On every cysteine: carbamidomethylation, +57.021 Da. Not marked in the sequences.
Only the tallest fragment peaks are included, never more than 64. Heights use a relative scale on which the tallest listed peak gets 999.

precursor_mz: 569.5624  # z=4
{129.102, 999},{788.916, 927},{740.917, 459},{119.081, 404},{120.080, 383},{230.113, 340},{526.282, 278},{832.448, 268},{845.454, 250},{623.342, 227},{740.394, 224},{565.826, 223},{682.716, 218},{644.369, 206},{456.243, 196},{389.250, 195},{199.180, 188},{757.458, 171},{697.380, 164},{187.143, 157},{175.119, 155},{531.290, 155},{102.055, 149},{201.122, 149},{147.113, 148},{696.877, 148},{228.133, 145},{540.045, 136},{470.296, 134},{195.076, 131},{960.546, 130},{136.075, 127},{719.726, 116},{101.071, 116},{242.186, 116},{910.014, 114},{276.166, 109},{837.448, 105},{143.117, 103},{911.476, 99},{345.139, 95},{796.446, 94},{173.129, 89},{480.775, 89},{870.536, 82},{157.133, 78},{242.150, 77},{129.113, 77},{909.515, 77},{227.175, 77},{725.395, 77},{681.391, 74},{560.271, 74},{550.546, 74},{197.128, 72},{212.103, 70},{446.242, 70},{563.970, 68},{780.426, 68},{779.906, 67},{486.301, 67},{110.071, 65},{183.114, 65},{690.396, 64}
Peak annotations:
y1+: 175.119
y2+: 276.166
y3+: 389.250
y7+: 832.448
y8+: 960.546
y8++: 480.775
y10++: 565.826
y11++: 623.342
y12++: 696.877
y13++: 740.394
y14++: 788.916
y14+++: 526.282
y15++: 845.454
y15+++: 563.970
y16++: 909.515
y17+++: 644.369
y18+++: 682.716
y19+++: 725.395
b2+: 230.113
b3+: 345.139
b7+: 796.446
y14-H2O++: 779.906
b2-H2O+: 212.103
b6-H2O+: 681.391
II-CO internal: 199.180
II internal: 227.175
NI internal: 228.133
IK internal: 242.186
DIKL internal: 470.296
imm. Q: 101.071
imm. E: 102.055
imm. F: 120.080
imm. R: 129.113
y12++ 13C: 697.380
y16++ 13C: 910.014
Peptide call: TQDIKLPSFDGLKSENIITR
How sure: 99%
Not ruled out: none
Mods: none; Theoretical neutral mass: 2274.2220 Da; Precursor mass error: -0.6 ppm; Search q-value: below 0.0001

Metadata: Cleavage enzyme: trypsin. Run on Orbitrap Exploris 480, fragmented with HCD.